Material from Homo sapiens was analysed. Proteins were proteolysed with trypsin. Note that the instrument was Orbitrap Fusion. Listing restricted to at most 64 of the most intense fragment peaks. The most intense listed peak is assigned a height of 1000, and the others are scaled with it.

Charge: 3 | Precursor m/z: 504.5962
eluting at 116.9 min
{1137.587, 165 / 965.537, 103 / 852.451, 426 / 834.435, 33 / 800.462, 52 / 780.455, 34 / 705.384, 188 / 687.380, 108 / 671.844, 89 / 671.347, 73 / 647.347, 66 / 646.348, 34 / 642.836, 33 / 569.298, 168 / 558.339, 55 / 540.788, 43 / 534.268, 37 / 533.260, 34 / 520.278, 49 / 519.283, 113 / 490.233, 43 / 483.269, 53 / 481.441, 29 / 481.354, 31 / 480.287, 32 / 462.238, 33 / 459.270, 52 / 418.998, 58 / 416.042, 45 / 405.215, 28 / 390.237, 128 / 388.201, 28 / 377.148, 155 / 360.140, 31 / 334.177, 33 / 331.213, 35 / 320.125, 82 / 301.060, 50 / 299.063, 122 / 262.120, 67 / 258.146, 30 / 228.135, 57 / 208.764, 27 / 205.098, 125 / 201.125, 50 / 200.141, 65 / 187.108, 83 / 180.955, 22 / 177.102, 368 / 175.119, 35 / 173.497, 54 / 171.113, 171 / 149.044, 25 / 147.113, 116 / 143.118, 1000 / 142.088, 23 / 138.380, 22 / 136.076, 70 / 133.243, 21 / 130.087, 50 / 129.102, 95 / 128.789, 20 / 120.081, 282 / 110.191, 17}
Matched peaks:
147.113	y1
390.237	y4
519.283	y5
705.384	y6
852.451	y7
965.537	y8
483.269	y8++
540.788	y9++
1137.587	y10
569.298	y10++
642.836	y11++
671.347	y12++
171.113	b2
228.135	b3
129.102	y1-H2O
130.087	y1-NH3
187.108	y4-NH3++
687.380	y6-H2O
834.435	y7-H2O
143.118	a2
200.141	a3
177.102	int GF-CO
205.098	int GF
262.120	int GFG
320.125	int FGD
334.177	int FK[+58.0055]
377.148	int GFGD
120.081	Imm-F
671.844	y12++ isotope
Candidate sequences:
1. GIGFGDIFK[+58.0055]EGSVK | fair, 75%